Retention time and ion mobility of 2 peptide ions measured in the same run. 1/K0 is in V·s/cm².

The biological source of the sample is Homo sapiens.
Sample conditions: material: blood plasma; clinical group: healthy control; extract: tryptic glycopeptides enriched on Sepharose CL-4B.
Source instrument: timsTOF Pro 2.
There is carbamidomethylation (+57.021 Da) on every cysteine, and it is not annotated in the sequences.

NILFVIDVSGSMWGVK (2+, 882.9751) RT 15.5 min; 1/K0 = 1.245
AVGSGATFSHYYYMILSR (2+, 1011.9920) RT 12.5 min; 1/K0 = 1.366